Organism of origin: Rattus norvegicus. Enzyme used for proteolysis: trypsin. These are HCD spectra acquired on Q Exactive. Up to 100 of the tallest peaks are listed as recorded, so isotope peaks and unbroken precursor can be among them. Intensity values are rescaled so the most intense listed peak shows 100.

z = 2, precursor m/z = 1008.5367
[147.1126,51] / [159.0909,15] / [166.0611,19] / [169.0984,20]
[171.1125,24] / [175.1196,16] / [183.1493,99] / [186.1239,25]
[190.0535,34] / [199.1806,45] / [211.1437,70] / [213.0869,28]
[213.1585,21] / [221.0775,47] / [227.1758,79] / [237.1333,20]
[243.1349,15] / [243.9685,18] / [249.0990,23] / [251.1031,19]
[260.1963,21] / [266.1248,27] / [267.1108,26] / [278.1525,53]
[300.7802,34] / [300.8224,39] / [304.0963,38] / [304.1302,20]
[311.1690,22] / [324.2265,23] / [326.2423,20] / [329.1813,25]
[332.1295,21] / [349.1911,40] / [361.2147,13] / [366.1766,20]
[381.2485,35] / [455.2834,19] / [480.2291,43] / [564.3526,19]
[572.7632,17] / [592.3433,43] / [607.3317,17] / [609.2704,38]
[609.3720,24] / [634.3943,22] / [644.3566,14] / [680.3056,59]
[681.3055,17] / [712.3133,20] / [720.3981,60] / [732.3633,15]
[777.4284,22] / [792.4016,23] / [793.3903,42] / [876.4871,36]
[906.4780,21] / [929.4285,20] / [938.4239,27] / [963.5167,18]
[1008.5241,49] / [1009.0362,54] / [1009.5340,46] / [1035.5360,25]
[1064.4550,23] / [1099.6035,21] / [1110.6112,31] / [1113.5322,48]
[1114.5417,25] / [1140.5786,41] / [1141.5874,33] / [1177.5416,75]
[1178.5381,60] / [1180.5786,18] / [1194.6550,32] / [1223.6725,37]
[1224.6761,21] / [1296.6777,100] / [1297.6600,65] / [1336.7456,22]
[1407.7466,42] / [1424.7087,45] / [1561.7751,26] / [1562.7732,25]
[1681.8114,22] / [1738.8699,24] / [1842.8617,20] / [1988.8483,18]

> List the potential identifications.
LLVEHQGVSFLLAEMAMK (prob. 0.99)

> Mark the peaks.
y12 = 1296.6777 | b2 = 227.1758 | b6 = 720.3981 | y6 = 680.3056 | y2 = 278.1525 | y1 = 147.1126 | a2 = 199.1806 | y13 = 1424.7087 | b5 = 592.3433 | y4 = 480.2291 | y7 = 793.3903 | y10 = 1140.5786 | y3 = 349.1911 | y5 = 609.2704 | b11 = 1223.6725 | b8 = 876.4871 | y10 isotope = 1141.5874 | b10 = 1110.6112 | int(HQ) = 266.1248 | y14 = 1561.7751 | y9-H2O = 1035.5360 | y14 isotope = 1562.7732 | b12 = 1336.7456 | b7 = 777.4284 | y8 = 906.4780 | int(LV) = 213.1585 | b11 isotope = 1224.6761 | b3 = 326.2423 | int(VEH) = 366.1766 | b4 = 455.2834 | b9 = 963.5167 | y6 isotope = 681.3055

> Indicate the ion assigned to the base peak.
The peak at m/z 1296.6777 belongs to y12, i.e. the last 12 residues (GVSFLLAEMAMK), charge 1+.